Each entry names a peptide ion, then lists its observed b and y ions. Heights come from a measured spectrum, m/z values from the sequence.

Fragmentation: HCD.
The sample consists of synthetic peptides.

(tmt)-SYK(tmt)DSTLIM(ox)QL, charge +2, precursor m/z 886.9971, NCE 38
132.102 | 2 <y1>
260.160 | 5 <y2>
317.202 | 5 <b1>
407.196 | 8 <y3>
480.266 | 3 <b2>
520.295 | 9 <b5++>
570.819 | 57 <b6++>
627.361 | 100 <b7++>
683.903 | 61 <b8++>
757.420 | 11 <b9++>
821.444 | 3 <y7>
837.523 | 3 <b3>
952.550 | 11 <b4>
1039.582 | 4 <b5>
1140.630 | 13 <b6>
1253.714 | 14 <b7>
1366.798 | 7 <b8>

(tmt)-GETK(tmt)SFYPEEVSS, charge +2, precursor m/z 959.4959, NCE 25
193.082 | 1 <y2>
416.234 | 5 <b2>
421.193 | 1 <y4>
517.282 | 1 <b3>
554.824 | 6 <b6++>
636.355 | 40 <b7++>
647.288 | 27 <y6>
684.882 | 3 <b8++>
749.403 | 22 <b9++>
810.352 | 6 <y7>
813.924 | 66 <b10++>
863.459 | 100 <b11++>
874.540 | 3 <b4>
906.975 | 45 <b12++>
1108.640 | 4 <b6>
1271.704 | 10 <b7>

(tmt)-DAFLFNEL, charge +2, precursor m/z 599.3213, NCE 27
132.102 | 3 <y1>
261.145 | 3 <y2>
375.187 | 7 <y3>
416.234 | 4 <b2>
522.256 | 2 <y4>
563.303 | 31 <b3>
676.387 | 100 <b4>
823.455 | 57 <b5>
937.498 | 27 <b6>
1066.541 | 7 <b7>

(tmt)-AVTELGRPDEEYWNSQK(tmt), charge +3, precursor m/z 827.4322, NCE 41
301.207 | 100 <b1>
376.276 | 85 <y1>
400.276 | 56 <b2>
478.790 | 20 <b7++>
501.323 | 37 <b3>
504.334 | 26 <y2>
584.830 | 52 <b9++>
591.366 | 48 <y3>
630.366 | 88 <b4>
649.351 | 17 <b10++>
705.409 | 46 <y4>
713.872 | 16 <b11++>
743.450 | 29 <b5>
800.472 | 20 <b6>
891.489 | 24 <y5>
1054.552 | 13 <y6>
1312.637 | 7 <y8>

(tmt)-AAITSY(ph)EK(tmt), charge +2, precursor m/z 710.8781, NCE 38
301.207 | 66 <b1>
372.244 | 100 <b2>
376.276 | 64 <y1>
468.717 | 1 <y5++>
485.328 | 61 <b3>
505.318 | 15 <y2>
586.376 | 25 <b4>
673.408 | 12 <b5>
748.348 | 12 <y3>
835.380 | 19 <y4>
916.438 | 4 <b6>
936.428 | 37 <y5>
1045.480 | 10 <b7>
1049.512 | 13 <y6>
1120.549 | 16 <y7>

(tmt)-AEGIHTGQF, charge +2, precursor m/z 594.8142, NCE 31
166.086 | 3 <y1>
294.145 | 6 <y2>
301.207 | 3 <b1>
351.166 | 2 <y3>
369.211 | 58 <b5++>
419.735 | 40 <b6++>
430.250 | 8 <b2>
448.245 | 35 <b7++>
452.214 | 4 <y4>
487.271 | 19 <b3>
512.275 | 65 <b8++>
589.273 | 13 <y5>
600.355 | 100 <b4>
737.414 | 51 <b5>
759.378 | 2 <y7>
838.462 | 10 <b6>
895.484 | 11 <b7>

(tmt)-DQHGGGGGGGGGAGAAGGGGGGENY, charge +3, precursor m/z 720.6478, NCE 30
182.081 | 13 <y1>
296.124 | 14 <y2>
345.197 | 8 <b1>
448.215 | 5 <b8++>
476.725 | 11 <b9++>
505.236 | 10 <b10++>
533.747 | 13 <b11++>
562.258 | 33 <b12++>
597.776 | 44 <b13++>
610.315 | 10 <b3>
626.287 | 93 <b14++>
661.805 | 100 <b15++>
697.324 | 62 <b16++>
725.835 | 28 <b17++>
754.345 | 22 <b18++>
767.295 | 6 <y9>
782.856 | 19 <b19++>
811.367 | 17 <b20++>
839.878 | 17 <b21++>
868.388 | 15 <b22++>
932.910 | 26 <b23++>
989.931 | 6 <b24++>
1009.465 | 6 <b10>

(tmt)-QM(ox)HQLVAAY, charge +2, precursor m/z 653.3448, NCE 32
182.081 | 4 <y1>
253.118 | 3 <y2>
358.229 | 1 <b1>
385.694 | 100 <b4++>
442.237 | 67 <b5++>
491.771 | 29 <b6++>
505.264 | 3 <b2>
527.289 | 17 <b7++>
562.808 | 2 <b8++>
642.323 | 15 <b3>
770.382 | 4 <b4>
883.466 | 2 <b5>
982.534 | 2 <b6>

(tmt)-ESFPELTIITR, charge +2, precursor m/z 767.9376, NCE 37
175.119 | 65 <y1>
276.167 | 14 <y2>
359.213 | 75 <b1>
389.251 | 13 <y3>
446.245 | 74 <b2>
471.785 | 1 <y8++>
502.335 | 10 <y4>
593.313 | 100 <b3>
603.382 | 14 <y5>
690.366 | 4 <b4>
716.466 | 48 <y6>
819.409 | 84 <b5>
845.509 | 8 <y7>
932.493 | 36 <b6>
942.562 | 94 <y8>
1033.540 | 53 <b7>
1089.630 | 24 <y9>
1146.624 | 22 <b8>
1176.662 | 56 <y10>
1259.708 | 8 <b9>
1360.756 | 17 <b10>

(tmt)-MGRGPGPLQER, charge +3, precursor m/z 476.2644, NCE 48
175.119 | 100 <y1>
287.670 | 22 <b3++>
304.162 | 13 <y2>
316.181 | 8 <b4++>
321.682 | 5 <y5++>
361.211 | 28 <b1>
364.707 | 1 <b5++>
393.218 | 73 <b6++>
398.719 | 3 <y7++>
418.232 | 24 <b2>
427.230 | 1 <y8++>
432.220 | 21 <y3>
441.745 | 14 <b7++>
498.287 | 6 <b8++>
505.281 | 2 <y9++>
533.791 | 4 <y10++>
545.304 | 21 <y4>
562.316 | 3 <b9++>
574.333 | 2 <b3>
626.837 | 2 <b10++>
642.357 | 23 <y5>
699.378 | 28 <y6>
785.429 | 2 <b6>
796.431 | 11 <y7>
853.453 | 13 <y8>